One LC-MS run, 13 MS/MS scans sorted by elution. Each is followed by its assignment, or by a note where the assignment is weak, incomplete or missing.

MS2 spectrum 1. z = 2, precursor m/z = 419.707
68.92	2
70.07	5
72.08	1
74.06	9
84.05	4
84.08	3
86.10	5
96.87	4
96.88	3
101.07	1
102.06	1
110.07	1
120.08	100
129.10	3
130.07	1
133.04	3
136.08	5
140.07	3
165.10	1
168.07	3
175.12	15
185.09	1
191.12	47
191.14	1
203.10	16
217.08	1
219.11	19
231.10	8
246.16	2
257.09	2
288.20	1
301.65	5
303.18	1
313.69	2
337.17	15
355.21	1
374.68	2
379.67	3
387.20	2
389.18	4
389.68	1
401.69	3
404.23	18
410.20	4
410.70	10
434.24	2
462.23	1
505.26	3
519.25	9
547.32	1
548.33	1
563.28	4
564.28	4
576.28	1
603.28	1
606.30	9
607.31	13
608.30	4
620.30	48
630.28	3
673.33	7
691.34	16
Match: unassigned
Neutral mass: 837.399 Da

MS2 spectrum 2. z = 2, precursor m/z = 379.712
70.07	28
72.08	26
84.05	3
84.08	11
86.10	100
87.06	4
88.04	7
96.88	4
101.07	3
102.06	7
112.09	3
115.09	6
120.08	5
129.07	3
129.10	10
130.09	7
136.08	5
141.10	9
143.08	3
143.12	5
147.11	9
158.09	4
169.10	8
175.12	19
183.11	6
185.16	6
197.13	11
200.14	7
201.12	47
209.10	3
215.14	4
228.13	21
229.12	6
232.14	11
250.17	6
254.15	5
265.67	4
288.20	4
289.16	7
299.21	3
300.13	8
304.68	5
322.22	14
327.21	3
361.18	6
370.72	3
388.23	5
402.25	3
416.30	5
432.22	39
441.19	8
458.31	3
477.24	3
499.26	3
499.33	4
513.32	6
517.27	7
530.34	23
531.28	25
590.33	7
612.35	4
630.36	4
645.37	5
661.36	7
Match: GGLVAEGR
Reliability: 0.80
Neutral mass: 757.409 Da
Fragment matches: [(175.12, "y1"), (232.14, "y2"), (361.18, "y3"), (432.22, "y4"), (531.28, "y5"), (228.13, "b3"), (158.09, "y1-17"), (87.06, "a2"), (200.14, "a3"), (72.08, "imm V"), (84.05, "imm E-18"), (86.10, "imm L/I"), (102.06, "imm E"), (112.09, "imm R-17")]

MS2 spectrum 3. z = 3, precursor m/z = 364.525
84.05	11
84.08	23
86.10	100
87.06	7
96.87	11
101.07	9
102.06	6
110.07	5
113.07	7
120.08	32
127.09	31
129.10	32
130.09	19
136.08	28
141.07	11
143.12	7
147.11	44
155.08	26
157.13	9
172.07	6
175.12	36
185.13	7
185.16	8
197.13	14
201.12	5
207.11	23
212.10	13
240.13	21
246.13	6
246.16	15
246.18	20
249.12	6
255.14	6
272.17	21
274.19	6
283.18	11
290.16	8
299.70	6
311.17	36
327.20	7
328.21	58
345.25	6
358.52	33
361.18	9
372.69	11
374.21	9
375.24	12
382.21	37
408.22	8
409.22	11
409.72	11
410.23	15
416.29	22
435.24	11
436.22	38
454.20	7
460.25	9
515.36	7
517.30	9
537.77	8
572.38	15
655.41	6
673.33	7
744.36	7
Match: QADRYSVPR
Reliability: 0.45
Neutral mass: 1090.553 Da
Fragment matches: [(175.12, "y1"), (272.17, "y2"), (311.17, "y5^2"), (255.14, "y2-17"), (454.20, "b4-17"), (101.07, "a1"), (358.52, "parent-18^3"), (84.05, "imm Q-17"), (136.08, "imm Y")]

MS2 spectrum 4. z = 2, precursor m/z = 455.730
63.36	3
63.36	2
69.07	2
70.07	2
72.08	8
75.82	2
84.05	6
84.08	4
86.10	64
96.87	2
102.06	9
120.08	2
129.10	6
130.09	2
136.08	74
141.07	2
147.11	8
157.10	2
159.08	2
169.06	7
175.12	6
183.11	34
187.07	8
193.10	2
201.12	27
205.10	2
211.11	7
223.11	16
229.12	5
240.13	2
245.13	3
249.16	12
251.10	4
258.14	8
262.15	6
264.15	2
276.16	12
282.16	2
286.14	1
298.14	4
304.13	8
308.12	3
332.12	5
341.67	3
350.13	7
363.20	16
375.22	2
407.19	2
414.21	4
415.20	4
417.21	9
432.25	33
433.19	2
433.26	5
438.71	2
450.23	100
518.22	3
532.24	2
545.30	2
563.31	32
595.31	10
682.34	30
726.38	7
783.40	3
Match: EVSYGVEK
Reliability: 0.98
Intensity explained: 40% | Neutral mass: 909.445 Da
Fragment matches: [(147.11, "y1"), (276.16, "y2"), (375.22, "y3"), (432.25, "y4"), (595.31, "y5"), (682.34, "y6"), (341.67, "y6^2"), (229.12, "b2"), (129.10, "y1-18"), (130.09, "y1-17"), (258.14, "y2-18"), (211.11, "b2-18"), (298.14, "b3-18"), (518.22, "b5-18"), (102.06, "a1"), (201.12, "a2"), (286.14, "internal GVE"), (308.12, "internal SYG"), (407.19, "internal VSYG"), (72.08, "imm V"), (84.05, "imm E-18"), (84.08, "imm K-17"), (136.08, "imm Y")]
Probable co-eluting peptide: EGYISTSR (2+, m/z 456.73): y1 175.12, b2 187.07, y2 262.15, b3 350.13, y3 363.20, y4 450.23, y5 563.31, y6 726.38, y7 783.40

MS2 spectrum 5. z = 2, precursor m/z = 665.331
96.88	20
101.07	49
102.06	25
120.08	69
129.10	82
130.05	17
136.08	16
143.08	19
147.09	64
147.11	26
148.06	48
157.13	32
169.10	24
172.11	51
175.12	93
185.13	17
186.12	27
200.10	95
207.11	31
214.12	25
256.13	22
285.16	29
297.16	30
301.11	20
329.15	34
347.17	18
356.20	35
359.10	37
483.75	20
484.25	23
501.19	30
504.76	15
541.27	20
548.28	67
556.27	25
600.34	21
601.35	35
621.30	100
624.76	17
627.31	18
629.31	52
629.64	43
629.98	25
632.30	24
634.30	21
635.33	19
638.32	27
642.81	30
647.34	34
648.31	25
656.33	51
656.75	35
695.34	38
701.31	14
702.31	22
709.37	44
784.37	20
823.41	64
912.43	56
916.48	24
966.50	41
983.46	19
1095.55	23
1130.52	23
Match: unidentified
Neutral mass: 1328.647 Da

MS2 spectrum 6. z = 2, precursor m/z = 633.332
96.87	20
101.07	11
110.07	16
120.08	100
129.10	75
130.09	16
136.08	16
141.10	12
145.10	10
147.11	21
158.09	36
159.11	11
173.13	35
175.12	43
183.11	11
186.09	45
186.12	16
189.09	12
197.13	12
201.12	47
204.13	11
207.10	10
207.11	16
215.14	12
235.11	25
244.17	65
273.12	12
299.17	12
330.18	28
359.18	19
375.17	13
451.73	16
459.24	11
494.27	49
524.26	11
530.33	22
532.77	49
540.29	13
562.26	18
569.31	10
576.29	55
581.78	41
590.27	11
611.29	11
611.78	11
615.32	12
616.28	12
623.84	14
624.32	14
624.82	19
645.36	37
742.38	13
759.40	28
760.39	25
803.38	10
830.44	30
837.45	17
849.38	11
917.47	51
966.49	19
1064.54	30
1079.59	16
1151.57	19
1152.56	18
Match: unassigned
Neutral mass: 1264.649 Da

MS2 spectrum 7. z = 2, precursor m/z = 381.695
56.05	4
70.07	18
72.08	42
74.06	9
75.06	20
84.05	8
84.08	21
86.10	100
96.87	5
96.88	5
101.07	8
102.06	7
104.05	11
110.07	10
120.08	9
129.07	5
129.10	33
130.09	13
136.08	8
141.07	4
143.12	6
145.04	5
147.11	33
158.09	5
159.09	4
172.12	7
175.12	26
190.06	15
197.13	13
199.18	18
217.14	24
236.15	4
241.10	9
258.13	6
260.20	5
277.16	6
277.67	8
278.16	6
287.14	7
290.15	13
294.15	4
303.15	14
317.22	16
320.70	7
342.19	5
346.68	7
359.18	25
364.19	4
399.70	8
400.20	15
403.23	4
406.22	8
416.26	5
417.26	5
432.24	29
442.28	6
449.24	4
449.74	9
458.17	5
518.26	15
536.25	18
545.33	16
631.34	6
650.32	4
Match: unknown
Neutral mass: 761.375 Da

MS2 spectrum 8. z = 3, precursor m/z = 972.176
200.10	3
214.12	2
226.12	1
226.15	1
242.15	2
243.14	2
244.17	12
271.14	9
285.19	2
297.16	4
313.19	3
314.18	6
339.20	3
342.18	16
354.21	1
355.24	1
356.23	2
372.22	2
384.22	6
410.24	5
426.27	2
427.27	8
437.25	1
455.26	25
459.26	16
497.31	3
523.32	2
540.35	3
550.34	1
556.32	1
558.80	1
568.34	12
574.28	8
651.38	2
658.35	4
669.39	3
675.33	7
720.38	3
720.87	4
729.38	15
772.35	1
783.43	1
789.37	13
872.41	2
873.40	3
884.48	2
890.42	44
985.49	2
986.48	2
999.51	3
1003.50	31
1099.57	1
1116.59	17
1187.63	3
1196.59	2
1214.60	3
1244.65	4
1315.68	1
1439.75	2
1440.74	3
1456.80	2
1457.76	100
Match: no peptide assigned
Neutral mass: 2913.506 Da

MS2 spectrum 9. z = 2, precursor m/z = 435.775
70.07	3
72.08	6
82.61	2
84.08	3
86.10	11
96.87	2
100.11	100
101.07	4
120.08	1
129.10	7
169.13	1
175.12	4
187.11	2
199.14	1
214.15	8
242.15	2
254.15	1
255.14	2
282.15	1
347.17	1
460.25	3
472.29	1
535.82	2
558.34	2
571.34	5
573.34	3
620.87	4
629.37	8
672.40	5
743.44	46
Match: IVSVISPR
Reliability: 0.35
Neutral mass: 869.535 Da
Fragment matches: [(175.12, "y1"), (472.29, "y4"), (255.14, "y2-17"), (70.07, "imm P"), (72.08, "imm V"), (86.10, "imm L/I")]

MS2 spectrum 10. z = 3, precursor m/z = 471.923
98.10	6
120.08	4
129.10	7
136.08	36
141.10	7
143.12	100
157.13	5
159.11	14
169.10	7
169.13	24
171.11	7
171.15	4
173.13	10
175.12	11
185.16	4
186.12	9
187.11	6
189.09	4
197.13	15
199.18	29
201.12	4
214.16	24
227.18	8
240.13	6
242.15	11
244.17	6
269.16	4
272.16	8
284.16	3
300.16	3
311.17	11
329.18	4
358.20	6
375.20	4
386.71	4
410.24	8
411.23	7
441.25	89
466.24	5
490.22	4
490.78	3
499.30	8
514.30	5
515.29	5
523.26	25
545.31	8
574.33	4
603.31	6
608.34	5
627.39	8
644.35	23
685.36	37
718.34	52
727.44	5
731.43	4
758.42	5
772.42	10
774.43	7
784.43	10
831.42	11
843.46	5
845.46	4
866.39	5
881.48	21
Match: unidentified
Neutral mass: 1412.747 Da

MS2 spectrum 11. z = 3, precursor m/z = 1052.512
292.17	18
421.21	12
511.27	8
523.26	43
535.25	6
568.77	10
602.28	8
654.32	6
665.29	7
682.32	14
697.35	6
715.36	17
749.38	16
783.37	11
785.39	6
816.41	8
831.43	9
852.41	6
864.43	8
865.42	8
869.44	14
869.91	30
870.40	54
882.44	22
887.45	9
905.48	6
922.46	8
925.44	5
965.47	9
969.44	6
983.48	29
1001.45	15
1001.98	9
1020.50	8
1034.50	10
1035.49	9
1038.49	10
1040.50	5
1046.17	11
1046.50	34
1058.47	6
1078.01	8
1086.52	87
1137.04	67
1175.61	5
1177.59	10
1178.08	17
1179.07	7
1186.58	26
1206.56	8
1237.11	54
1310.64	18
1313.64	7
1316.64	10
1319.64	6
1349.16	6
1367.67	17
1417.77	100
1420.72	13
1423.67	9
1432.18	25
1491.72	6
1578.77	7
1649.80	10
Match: unassigned
Neutral mass: 3154.514 Da
Some peaks fit a peptide that may have been co-isolated: YKENFTVTPPEIALNEGDDRINDGQYR (3+, m/z 1052.17): b2 292.17, b3 421.21, y4 523.26, b4 535.25, b5 682.32, b6 783.37, y7 865.42, b7 882.44, b8 983.48, b10 1177.59

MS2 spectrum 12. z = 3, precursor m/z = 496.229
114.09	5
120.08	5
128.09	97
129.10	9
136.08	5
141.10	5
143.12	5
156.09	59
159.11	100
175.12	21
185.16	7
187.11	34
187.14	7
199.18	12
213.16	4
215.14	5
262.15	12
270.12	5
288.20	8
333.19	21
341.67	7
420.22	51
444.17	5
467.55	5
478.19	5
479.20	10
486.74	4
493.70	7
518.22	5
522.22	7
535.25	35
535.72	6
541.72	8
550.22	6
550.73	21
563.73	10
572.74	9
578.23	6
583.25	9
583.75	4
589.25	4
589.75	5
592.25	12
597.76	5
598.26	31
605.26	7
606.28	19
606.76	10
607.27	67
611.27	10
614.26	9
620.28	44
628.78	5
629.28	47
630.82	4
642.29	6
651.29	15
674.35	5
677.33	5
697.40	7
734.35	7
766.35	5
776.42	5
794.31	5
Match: unknown
Neutral mass: 1485.665 Da

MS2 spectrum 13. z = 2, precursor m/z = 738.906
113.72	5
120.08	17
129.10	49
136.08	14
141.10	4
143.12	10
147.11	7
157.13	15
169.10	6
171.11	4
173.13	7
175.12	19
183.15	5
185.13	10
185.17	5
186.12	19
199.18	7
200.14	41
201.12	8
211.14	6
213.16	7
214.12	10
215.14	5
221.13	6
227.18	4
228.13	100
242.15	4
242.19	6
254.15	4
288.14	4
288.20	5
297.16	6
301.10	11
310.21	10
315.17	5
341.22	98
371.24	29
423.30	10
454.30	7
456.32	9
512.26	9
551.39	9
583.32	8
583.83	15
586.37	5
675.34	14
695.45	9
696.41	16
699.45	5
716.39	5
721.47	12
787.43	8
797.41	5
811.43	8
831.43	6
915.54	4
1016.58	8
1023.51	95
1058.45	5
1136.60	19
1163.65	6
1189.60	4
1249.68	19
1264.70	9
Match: none found
Neutral mass: 1475.797 Da

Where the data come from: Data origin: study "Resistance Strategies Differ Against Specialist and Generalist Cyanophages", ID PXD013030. The peptides come from proteins digested with trypsin. Mass spectrometer: Q Exactive. Fragmentation method: HCD.